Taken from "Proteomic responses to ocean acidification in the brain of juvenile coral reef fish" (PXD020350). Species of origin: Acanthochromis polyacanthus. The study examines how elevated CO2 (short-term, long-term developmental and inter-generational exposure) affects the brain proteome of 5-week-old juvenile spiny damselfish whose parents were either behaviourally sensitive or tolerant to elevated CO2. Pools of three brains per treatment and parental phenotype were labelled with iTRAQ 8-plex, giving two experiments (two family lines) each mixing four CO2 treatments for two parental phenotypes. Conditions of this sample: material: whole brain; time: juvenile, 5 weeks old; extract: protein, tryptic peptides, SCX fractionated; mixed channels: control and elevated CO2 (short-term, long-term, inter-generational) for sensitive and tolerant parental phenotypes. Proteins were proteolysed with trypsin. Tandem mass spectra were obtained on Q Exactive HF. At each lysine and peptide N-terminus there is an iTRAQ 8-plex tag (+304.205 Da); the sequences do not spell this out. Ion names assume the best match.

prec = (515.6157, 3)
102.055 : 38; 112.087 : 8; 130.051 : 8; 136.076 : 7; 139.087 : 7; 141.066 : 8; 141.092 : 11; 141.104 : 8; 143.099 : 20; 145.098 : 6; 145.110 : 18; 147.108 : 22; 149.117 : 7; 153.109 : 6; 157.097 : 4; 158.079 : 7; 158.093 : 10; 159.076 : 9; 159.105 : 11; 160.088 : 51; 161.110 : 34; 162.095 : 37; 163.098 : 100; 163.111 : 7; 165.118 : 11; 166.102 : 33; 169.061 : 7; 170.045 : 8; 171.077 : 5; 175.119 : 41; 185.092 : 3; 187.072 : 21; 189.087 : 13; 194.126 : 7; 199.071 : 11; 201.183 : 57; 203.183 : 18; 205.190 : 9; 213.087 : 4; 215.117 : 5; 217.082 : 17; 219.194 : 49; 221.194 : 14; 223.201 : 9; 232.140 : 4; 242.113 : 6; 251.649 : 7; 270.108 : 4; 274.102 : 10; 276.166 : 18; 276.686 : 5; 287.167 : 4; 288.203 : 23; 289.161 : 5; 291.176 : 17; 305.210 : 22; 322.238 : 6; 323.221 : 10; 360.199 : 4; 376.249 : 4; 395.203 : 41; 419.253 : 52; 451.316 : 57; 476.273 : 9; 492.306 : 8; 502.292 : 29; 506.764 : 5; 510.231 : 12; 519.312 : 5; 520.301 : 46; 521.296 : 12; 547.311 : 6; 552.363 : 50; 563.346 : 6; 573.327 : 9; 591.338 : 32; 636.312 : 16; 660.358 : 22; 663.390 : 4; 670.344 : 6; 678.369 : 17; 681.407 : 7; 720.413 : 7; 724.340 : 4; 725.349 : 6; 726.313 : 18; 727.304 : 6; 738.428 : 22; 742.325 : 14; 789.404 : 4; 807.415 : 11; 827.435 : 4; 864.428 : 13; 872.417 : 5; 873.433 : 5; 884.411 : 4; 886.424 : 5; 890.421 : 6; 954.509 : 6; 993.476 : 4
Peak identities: 451.316 is y1 +K, 552.363 is y2 +T, 276.686 is y2++, 681.407 is y3 +E, 738.428 is y4 +G, 954.509 is y6 +SE, 419.253 is b1 +N, 520.301 is b2 +T, 591.338 is b3 +A, 678.369 is b4 +S, 807.415 is b5 +E, 864.428 is b6 +G, 993.476 is b7 +E, 663.390 is y3-H2O, 720.413 is y4-H2O, 502.292 is b2-H2O, 573.327 is b3-H2O, 660.358 is b4-H2O, 789.404 is b5-H2O, 492.306 is a2, 563.346 is a3, 274.102 is int SEG, 102.055 is E immonium, 305.210 is tag ion
Candidate sequences:
1. NTASEGETK (very strong, 99%)
Calculated monoisotopic mass: 1543.8303 Da
Precursor mass error: -3.3 ppm
Matched intensity: 31%
From protein: Sodium/potassium-transporting ATPase subunit alpha (A0A3Q1FJ71)
Organism: Acanthochromis polyacanthus
Precursor neutral mass: 1543.825 Da